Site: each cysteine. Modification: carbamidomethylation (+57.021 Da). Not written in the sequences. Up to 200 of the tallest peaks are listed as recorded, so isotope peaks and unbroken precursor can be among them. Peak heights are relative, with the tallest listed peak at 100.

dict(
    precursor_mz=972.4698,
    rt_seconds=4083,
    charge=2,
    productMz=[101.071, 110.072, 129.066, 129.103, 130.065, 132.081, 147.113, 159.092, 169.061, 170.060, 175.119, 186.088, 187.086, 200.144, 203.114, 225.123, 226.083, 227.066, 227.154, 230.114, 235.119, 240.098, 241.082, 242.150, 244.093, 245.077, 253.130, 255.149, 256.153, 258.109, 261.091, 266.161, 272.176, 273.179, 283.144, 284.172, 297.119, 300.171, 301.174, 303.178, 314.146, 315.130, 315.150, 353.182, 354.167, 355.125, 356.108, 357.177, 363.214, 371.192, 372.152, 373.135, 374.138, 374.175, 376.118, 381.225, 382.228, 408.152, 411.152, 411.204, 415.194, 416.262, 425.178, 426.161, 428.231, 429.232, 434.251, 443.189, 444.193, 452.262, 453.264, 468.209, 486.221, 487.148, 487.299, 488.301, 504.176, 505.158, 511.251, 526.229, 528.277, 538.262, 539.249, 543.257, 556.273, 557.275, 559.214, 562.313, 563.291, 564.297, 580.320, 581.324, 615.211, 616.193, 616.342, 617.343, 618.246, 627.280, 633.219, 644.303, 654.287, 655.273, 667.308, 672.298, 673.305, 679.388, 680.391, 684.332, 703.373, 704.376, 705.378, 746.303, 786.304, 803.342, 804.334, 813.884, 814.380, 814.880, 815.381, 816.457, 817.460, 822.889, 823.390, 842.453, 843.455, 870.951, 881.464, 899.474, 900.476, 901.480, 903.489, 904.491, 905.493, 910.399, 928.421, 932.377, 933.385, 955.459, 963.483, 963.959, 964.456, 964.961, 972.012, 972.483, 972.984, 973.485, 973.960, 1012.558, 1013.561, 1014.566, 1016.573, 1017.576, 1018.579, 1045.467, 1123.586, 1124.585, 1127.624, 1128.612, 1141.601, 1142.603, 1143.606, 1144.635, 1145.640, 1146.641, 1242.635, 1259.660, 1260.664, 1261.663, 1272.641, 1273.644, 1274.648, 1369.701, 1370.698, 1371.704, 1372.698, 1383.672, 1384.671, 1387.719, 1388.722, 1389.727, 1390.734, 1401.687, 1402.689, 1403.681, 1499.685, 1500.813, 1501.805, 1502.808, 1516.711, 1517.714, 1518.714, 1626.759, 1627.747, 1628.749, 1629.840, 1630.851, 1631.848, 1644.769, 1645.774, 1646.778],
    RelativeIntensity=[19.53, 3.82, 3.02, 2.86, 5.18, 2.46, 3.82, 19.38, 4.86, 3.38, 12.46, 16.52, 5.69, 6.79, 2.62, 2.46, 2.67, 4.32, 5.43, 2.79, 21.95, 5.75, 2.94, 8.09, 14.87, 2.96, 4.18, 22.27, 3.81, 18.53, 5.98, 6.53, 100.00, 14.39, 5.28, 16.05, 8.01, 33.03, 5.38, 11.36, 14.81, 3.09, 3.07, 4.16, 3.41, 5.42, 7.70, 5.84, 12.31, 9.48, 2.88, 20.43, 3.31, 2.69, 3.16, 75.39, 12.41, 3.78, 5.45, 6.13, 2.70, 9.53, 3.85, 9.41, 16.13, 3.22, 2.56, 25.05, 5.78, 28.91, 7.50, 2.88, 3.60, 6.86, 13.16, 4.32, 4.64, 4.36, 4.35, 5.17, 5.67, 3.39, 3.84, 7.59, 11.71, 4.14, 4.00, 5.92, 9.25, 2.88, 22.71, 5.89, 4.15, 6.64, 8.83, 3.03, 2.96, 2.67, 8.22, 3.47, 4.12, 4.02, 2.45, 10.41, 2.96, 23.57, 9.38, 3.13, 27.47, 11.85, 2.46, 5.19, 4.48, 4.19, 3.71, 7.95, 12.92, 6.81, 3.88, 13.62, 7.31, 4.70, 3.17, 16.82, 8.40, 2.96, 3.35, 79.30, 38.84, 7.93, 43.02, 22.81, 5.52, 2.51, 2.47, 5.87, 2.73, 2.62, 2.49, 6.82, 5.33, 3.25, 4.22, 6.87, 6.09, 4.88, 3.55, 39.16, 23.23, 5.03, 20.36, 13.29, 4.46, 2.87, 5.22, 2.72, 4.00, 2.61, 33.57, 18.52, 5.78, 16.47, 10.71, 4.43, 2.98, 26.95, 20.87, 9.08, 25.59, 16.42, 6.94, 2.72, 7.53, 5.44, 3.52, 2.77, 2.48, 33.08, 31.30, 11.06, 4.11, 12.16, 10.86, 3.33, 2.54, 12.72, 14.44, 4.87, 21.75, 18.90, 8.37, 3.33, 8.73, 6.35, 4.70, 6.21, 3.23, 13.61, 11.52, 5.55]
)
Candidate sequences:
1) WIQDEMELGYVQAPHK - near certain
Elemental formula: C88H130N22O26S
Calculated monoisotopic mass: 1942.9247 Da
Precursor mass error: +0.2 ppm
Intensity explained: 57%
Bond coverage: 14 of 15
Protein match: Protein-arginine deiminase type-3 (PADI3, Q9ULW8)
Location: 347-362
Taxon: Homo sapiens
Precursor neutral mass: 1942.925 Da
Assigned peaks:
ion	m/z
a2	272.176
y8	899.474
y3	381.225
y9	1012.558
y8 isotope	900.476
y10	1141.601
b2	300.171
y4	452.262
y11	1272.641
y6	679.388
y9 isotope	1013.561
y5	580.320
int(PH)	235.119
y13	1516.711
int(QDE)	373.135
imm Q	101.071
imm W	159.092
y13 isotope	1517.714
y10 isotope	1142.603
y7	842.453
y11 isotope	1273.644
b3	428.231
y2	284.172
int(QD)	244.093
a2 isotope	273.179
y14	1644.769
y14-NH3 2+	814.380
y3 isotope	382.228
y3-H2O	363.214
y12	1401.687
y14 isotope	1645.774
y12 isotope	1402.689
b5	672.298
y6 isotope	680.391
y5-NH3	563.291
y14-NH3	1627.747
y7 isotope	843.455
y13 2nd isotope	1518.714
int(IQ)	242.150
y14-H2O 2+	813.884
y8 2nd isotope	901.480
b4	543.257
y4 isotope	453.264
y11 2nd isotope	1274.648
parent-NH3 2+	963.959
y14-NH3 2+ isotope	814.880
y2-H2O	266.161
y14-NH3 isotope	1628.749
b3-NH3	411.204
int(EM)	261.091
y5 isotope	581.324
b7	932.377
int(IQD)	357.177
y10 2nd isotope	1143.606
y14 2nd isotope	1646.778
int(QDE-H2O)	355.125
b2 isotope	301.174
parent-NH3 2+ isotope	964.456
y10-H2O	1123.586
b4-NH3	526.229
y9 2nd isotope	1014.566
y14 2+	822.889
int(QDEM)	504.176
int(DEME)	505.158
int(DE-H2O)	227.066
b6	803.342
b5-H2O	654.287
b5-NH3	655.273
y14-NH3 2+ 2nd isotope	815.381
imm H	110.072
y1	147.113
int(IQDE)	486.221
a5	644.303
y12 2nd isotope	1403.681
y14-H2O	1626.759
int(QDE) isotope	374.138
parent-NH3 2+ 2nd isotope	964.961
b3 isotope	429.232
y14 2+ isotope	823.390
int(DEM)	376.118
b5 isotope	673.305
int(DE)	245.077
y5-NH3 isotope	564.297
b8	1045.467
y1-H2O	129.103
y12-H2O	1383.672
b7 isotope	933.385
y10-H2O isotope	1124.585
int(MEL)	374.175
y4-H2O	434.251
y13-NH3	1499.685
y12-H2O isotope	1384.671
Probably mixed in: GQQEIQDQLSLSEALQR (2+, m/z 971.99): y1 175.119, b2 186.088, y2 303.178, b3 314.146, y3 416.262, b4 443.189, y4 487.299, b5 556.273, y5 616.342, b6 684.332, y6 703.373, y7 816.457, y8 903.489, y9 1016.573, y10 1144.635, y11 1259.660, y12 1387.719, y14 1629.840

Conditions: The sample material stems from Homo sapiens. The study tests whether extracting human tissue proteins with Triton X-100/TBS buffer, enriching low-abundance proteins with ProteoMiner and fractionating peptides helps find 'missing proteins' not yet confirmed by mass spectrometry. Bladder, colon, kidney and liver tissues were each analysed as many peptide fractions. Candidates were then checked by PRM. Experimental condition: material: bladder tissue; method: LC-MS/MS, Q Exactive HF. Protease: trypsin. Method used for fragmentation: HCD.